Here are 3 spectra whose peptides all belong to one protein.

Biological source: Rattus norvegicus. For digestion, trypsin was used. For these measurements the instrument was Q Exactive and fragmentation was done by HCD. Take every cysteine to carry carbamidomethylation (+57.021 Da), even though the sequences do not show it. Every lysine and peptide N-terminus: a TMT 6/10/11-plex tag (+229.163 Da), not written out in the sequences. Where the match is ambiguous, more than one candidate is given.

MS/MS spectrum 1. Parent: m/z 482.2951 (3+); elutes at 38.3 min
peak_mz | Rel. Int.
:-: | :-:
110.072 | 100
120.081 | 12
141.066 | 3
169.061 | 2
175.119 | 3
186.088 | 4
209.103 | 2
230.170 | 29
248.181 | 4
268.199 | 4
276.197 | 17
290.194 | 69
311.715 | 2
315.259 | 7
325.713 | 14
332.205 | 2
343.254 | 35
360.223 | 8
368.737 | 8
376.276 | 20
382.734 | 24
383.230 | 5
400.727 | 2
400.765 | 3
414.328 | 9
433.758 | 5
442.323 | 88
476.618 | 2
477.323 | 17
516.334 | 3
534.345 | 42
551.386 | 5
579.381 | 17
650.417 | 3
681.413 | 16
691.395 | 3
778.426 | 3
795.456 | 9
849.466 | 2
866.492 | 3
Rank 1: LVHANFGTK (prob. 0.99)
Interpreted peaks: 110.072 immonium H, 120.081 immonium F, 186.088 AN internal, 209.103 HA internal, 230.170 whole tag, 290.194 b3^2+, 315.259 a1, 325.713 b4^2+, 332.205 y4-H2O^2+, 343.254 b1, 376.276 y1, 382.734 b5^2+, 414.328 a2, 442.323 b2, 476.618 precursor-NH3^3+, 477.323 y2, 516.334 y3-H2O, 534.345 y3, 551.386 a3, 579.381 b3, 650.417 b4, 681.413 y4, 778.426 y5-NH3, 795.456 y5, 849.466 y6-NH3, 866.492 y6

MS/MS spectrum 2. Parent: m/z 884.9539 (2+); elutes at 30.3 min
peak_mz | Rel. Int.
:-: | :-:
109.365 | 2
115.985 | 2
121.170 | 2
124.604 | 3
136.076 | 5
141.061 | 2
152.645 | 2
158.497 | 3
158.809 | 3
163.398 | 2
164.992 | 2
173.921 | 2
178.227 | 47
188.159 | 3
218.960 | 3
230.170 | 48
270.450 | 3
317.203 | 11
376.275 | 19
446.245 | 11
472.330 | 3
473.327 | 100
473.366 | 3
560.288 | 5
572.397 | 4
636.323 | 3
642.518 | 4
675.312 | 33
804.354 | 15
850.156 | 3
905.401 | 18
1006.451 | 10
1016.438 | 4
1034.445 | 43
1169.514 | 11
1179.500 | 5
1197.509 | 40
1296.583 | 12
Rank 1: SENDETEYVPK (prob. 0.99)
Interpreted peaks: 136.076 immonium Y, 230.170 whole tag, 317.203 b1, 376.275 y1, 446.245 b2, 473.327 y2, 560.288 b3, 572.397 y3, 675.312 b4, 804.354 b5, 905.401 b6, 1006.451 a7, 1016.438 b7-H2O, 1034.445 b7, 1169.514 a8, 1179.500 b8-H2O, 1197.509 b8, 1296.583 b9

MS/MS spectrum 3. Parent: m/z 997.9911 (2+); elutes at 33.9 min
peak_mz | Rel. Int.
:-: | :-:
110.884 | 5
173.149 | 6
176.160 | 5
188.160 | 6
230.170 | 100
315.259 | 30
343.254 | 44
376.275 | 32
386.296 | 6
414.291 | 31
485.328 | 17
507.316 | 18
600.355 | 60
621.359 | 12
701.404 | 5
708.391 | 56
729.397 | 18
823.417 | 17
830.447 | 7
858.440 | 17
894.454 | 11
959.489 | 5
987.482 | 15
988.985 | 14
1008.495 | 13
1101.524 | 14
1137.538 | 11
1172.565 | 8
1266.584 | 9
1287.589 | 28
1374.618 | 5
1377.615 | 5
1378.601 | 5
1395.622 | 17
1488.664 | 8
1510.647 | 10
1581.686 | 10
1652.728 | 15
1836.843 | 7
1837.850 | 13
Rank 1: LAADEEENADSNMK (prob. 0.99)
Interpreted peaks: 230.170 whole tag, 315.259 a1, 343.254 b1, 376.275 y1, 386.296 a2, 414.291 b2, 485.328 b3, 507.316 y2, 600.355 b4, 621.359 y3, 701.404 a5, 708.391 y4, 729.397 b5, 823.417 y5, 830.447 a6, 858.440 b6, 894.454 y6, 959.489 a7, 987.482 b7, 988.985 precursor-H2O^2+, 1008.495 y7, 1101.524 b8, 1137.538 y8, 1172.565 b9, 1266.584 y9, 1287.589 b10, 1374.618 b11, 1377.615 y10-H2O, 1378.601 y10-NH3, 1395.622 y10, 1488.664 b12, 1510.647 y11, 1581.686 y12, 1652.728 y13

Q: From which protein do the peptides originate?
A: Transferrin receptor protein 1 (Tfrc, Q99376).

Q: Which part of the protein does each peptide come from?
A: LAADEEENADSNMK (40-53), SENDETEYVPK (110-120), LVHANFGTK (233-241).

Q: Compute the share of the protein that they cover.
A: Of 761 residues, they cover 34 (4%).